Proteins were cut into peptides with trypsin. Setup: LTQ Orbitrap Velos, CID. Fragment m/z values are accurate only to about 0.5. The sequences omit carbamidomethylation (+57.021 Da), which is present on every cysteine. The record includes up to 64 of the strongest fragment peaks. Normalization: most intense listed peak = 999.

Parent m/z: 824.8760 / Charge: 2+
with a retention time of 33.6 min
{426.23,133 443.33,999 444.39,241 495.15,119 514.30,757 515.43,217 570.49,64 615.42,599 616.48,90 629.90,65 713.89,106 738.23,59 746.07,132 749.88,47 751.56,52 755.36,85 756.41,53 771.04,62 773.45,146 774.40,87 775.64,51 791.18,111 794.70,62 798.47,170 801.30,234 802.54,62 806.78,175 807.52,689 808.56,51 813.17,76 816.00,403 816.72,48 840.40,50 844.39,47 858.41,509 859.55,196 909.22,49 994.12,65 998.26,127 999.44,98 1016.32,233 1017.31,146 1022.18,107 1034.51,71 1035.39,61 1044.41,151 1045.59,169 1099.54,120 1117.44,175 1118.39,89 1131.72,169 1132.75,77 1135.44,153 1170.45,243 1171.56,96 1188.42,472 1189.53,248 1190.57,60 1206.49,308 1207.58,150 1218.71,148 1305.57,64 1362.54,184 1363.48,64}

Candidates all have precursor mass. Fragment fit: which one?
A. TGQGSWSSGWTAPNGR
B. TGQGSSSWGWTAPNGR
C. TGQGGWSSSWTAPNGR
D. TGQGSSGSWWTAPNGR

Select B (TGQGSSSWGWTAPNGR). The counts of b and y ions that match are 14 for A, 16 for B, 12 for C and 13 for D.

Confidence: 99%
Explained peaks: y4-NH3 426.23; y4 443.33; y4 M+1 444.39; y5 514.30; y5 M+1 515.43; y6 615.42; y6 M+1 616.48; y14++ 746.07; b8-H2O 773.45; b8-H2O M+1 774.40; b8 791.18; y7 801.30; prec-H2O++ 816.00; y8-H2O 840.40; y8 858.41; y8 M+1 859.55; b10-H2O 1016.32; b10-H2O M+1 1017.31; b10 1034.51; y9 1044.41; b11-H2O 1117.44; b11-H2O M+1 1118.39; y10 1131.72; y10 M+1 1132.75; b11 1135.44; b12-H2O 1188.42; b12-H2O M+1 1189.53; b12 1206.49; b12 M+1 1207.58; y11 1218.71; y12 1305.57; y13 1362.54; y13 M+1 1363.48